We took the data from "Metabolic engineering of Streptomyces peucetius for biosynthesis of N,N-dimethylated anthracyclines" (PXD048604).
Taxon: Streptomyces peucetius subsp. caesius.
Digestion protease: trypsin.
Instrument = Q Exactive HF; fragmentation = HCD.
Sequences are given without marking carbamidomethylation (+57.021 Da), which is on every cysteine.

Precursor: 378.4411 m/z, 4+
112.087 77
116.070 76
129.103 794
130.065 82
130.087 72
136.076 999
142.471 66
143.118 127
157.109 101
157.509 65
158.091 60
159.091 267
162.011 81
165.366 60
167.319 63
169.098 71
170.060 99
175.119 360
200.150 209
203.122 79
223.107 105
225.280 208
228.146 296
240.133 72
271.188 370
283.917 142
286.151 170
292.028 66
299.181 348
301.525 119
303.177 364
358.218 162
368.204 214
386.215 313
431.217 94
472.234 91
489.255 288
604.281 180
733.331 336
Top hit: RAASYTKEDWQR, 0.99
Share of listed intensity explained: 68%
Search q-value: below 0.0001
Measured neutral mass: 1509.735 Da
Order not shown by the fragments: R1-A2, Y5-T6
Marked peaks: 112.09 -> Imm-R-NH3, 136.08 -> Imm-Y, 157.11 -> y1-H2O, 158.09 -> y1-NH3, 159.09 -> Imm-W, 175.12 -> y1, 200.15 -> a2, 228.15 -> b2, 271.19 -> a3, 286.15 -> y2-NH3, 299.18 -> b3, 303.18 -> y2, 358.22 -> a4, 368.20 -> b4-H2O, 386.22 -> b4, 431.22 -> y6^2, 472.23 -> y3-NH3, 489.26 -> y3, 604.28 -> y4, 733.33 -> y5